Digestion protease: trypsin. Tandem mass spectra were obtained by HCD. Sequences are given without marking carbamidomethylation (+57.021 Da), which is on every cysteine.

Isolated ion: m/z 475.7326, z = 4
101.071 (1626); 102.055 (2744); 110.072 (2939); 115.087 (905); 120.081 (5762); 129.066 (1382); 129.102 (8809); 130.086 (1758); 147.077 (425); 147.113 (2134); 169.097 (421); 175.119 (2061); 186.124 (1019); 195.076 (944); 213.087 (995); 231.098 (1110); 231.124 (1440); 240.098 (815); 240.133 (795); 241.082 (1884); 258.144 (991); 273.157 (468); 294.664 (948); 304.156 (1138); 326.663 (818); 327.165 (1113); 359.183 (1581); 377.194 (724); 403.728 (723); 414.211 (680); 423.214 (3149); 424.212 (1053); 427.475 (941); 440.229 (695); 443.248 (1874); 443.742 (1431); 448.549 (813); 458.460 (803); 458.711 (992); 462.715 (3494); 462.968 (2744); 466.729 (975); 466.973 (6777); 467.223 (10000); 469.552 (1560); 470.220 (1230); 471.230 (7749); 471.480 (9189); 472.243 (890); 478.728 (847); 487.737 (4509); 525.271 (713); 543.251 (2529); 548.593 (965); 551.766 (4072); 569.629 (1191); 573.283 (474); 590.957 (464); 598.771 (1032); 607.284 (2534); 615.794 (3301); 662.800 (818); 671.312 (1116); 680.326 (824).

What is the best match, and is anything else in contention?
EKHFQQQEQERQER (confidence 0.99)

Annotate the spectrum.
| m/z | ion |
|---|---|
| 101.071 | imm Q |
| 102.055 | a1 |
| 110.072 | imm H |
| 120.081 | imm F |
| 175.119 | y1 |
| 240.133 | b2-H2O |
| 258.144 | b2 |
| 294.664 | y4++ |
| 304.156 | y2 |
| 326.663 | b5-H2O++ |
| 359.183 | y5++ |
| 377.194 | b3-H2O |
| 414.211 | y3-H2O |
| 423.214 | y6++ |
| 471.230 | parent-H2O++++ |
| 471.480 | parent-NH3++++ |
| 478.728 | y7-H2O++ |
| 487.737 | y7++ |
| 543.251 | y8-NH3++ |
| 551.766 | y8++ |
| 590.957 | y13+++ |
| 607.284 | y9-NH3++ |
| 615.794 | y9++ |
| 671.312 | y10-NH3++ |

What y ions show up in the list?
y1, y2, y4, y5, y6, y7, y8, y9 and y13.

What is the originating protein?
MAP7 domain-containing protein 1 (MAP7D1, Q3KQU3), residues 695 to 708.

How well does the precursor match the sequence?
The theoretical m/z is 475.7319, which gives an error of +1.6 ppm.